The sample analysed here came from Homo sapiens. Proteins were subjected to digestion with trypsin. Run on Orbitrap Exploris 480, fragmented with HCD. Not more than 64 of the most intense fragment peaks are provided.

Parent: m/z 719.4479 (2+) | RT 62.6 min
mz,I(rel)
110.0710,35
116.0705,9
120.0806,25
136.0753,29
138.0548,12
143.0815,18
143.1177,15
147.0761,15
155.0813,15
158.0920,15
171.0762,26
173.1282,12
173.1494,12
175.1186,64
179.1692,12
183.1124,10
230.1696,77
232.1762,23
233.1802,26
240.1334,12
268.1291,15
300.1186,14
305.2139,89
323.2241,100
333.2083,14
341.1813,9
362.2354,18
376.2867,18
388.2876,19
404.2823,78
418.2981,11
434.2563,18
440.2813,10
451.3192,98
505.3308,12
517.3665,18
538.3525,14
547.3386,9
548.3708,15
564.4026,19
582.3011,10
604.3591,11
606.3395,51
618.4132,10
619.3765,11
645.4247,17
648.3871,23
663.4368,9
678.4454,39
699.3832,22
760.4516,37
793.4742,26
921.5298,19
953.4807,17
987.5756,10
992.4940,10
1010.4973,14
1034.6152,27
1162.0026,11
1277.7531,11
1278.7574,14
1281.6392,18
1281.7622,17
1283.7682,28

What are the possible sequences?
[TMTpro]-VIQN[Deamidated]NLK[TMTpro], probability 99%

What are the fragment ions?
tag ion 305.2139, a(1) 376.2867, b(1) 404.2823, y(1) 451.3192, b(2) 517.3665, y(2) 564.4026, b(3) 645.4247, y(3) 678.4454, b(4) 760.4516, y(4) 793.4742, y(5) 921.5298, b(6) 987.5756, y(6) 1034.6152

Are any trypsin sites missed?
No.